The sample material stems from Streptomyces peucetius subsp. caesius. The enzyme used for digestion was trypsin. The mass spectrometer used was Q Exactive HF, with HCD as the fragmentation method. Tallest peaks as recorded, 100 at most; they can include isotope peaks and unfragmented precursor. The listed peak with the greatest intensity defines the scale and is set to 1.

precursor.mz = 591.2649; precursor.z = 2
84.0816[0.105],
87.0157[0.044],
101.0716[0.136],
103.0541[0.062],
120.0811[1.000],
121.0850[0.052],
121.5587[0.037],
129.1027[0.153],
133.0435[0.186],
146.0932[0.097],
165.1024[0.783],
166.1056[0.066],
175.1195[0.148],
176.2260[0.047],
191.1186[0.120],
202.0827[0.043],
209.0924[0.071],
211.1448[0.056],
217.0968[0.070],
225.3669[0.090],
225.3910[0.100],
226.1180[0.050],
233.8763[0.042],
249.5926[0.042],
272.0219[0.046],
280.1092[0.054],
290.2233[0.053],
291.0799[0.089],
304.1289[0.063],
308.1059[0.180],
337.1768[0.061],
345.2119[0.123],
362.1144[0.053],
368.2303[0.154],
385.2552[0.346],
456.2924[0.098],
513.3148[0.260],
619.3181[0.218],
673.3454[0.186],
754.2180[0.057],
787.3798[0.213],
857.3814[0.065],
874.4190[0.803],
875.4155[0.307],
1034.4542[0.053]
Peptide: FC[Carbamidomethyl]SNC[Carbamidomethyl]GAPLR [99%]
PTMs: carbamidomethylation on C2 and carbamidomethylation on C5
Calculated mass: 1180.5117 Da
Intensity explained: 58%
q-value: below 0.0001
Protein: FHA domain-containing protein (OGH68_05580, A0ABY6IL14)
Protein positions: 152-161
Taxon: Streptomyces peucetius
Order taken from the database: S3-N4, P8-L9
Peaks accounted for: 120.0811: F immonium | 874.4190: y8 | 385.2552: y3 | 875.4155: y8 isotope | 513.3148: y5 | 673.3454: y6 | 133.0435: C(cam) immonium | 308.1059: b2 | 368.2303: y3-NH3 | 175.1195: y1 | 456.2924: y4 | 337.1768: y6++ | 211.1448: internal PL | 280.1092: a2 | 362.1144: internal C[Carbamidomethyl]SN | 1034.4542: y9 | 121.0850: F immonium isotope | 226.1180: internal GAP | 202.0827: internal SN